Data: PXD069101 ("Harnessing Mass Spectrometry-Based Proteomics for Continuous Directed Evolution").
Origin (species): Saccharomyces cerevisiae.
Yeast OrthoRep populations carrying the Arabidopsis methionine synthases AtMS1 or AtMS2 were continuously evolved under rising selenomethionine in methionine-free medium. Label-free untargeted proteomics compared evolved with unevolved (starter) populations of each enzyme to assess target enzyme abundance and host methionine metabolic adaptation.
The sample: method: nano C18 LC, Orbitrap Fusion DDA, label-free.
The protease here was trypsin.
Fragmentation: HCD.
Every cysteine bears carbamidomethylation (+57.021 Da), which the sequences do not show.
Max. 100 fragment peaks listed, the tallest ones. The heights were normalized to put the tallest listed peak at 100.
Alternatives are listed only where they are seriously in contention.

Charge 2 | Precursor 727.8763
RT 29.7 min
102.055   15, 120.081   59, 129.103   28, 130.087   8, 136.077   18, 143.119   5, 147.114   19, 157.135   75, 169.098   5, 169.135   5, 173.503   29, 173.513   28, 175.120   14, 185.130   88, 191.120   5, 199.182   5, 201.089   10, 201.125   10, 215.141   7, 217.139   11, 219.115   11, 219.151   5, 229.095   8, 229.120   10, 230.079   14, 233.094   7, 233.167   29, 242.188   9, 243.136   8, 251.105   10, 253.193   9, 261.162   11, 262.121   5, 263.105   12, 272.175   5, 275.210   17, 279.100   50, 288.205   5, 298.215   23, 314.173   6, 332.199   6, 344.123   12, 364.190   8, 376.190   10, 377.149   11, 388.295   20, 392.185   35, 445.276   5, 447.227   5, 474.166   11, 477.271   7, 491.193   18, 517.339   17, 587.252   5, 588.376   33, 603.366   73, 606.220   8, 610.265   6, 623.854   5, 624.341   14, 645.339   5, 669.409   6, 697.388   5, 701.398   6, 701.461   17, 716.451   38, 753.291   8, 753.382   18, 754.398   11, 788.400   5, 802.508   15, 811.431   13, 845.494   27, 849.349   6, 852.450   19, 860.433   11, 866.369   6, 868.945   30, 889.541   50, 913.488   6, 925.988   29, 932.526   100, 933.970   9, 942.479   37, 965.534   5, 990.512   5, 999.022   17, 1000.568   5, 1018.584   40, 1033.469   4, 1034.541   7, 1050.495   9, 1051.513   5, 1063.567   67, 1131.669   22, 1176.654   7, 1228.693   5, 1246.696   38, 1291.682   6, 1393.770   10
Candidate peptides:
#1 YDIMSELPAFIR, 99%
Mods: none
Molecular formula: C67H103N15O19S
Precursor mass error: +7.2 ppm
Taxon: Saccharomyces cerevisiae
Measured neutral mass: 1453.738 Da
Annotation:
y1	175.120
y2	288.205
y5	603.366
y6	716.451
y7	845.494
y8	932.526
y9	1063.567
y10	1176.654
y11	1291.682
b2	279.100
b3	392.185
a2	251.105
a3	364.190
internal-AFI	332.199
immonium E	102.055
immonium F	120.081
immonium Y	136.077